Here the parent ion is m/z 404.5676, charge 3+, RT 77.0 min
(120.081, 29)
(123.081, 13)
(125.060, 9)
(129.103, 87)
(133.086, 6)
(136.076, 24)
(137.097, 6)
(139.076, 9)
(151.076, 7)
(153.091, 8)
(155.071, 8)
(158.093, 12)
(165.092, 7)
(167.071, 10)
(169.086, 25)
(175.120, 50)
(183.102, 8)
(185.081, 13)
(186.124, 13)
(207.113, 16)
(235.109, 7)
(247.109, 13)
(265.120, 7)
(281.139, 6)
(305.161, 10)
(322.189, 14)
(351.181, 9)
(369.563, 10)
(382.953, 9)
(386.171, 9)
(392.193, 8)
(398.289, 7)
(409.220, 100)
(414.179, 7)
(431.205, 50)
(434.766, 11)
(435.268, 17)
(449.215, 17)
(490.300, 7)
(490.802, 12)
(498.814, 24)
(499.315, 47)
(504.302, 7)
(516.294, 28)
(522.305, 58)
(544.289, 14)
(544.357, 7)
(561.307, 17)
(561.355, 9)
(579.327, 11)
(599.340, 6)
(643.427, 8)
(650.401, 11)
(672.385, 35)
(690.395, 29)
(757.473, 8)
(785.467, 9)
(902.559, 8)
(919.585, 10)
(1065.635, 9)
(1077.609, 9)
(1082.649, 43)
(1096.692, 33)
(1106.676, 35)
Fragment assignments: [(175.120, "y1"), (322.189, "y2"), (409.220, "y3"), (522.305, "y4"), (650.401, "y5"), (919.585, "y7"), (1082.649, "y8"), (449.215, "b3"), (690.395, "b5"), (158.093, "y1-NH3"), (305.161, "y2-NH3"), (392.193, "y3-NH3"), (902.559, "y7-NH3"), (431.205, "b3-H2O"), (544.289, "b4-H2O"), (672.385, "b5-H2O"), (785.467, "b6-H2O"), (265.120, "a2"), (207.113, "internal SF-CO"), (235.109, "internal SF"), (398.289, "internal RIK"), (561.355, "internal YRIK"), (120.081, "F immonium"), (136.076, "Y immonium")]
Proposed peptide: EYRIKISFR (99%)
Monoisotopic mass: 1210.6822 Da; Bond coverage: 8 of 8; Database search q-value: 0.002; Source protein: Rho GDP-dissociation inhibitor 1 (ARHGDIA, P52565); Position in protein: 109-117; Organism: Homo sapiens; Stretches of unproven order: none

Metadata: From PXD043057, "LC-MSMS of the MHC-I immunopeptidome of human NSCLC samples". Sample species: Homo sapiens. Conditions of this sample: material: lung tumor tissue; clinical group: non-small cell lung carcinoma; extract: MHC class I immunoprecipitation (W6/32), eluted peptides. Digestion enzyme: none used. Acquisition instrument: orbitrap.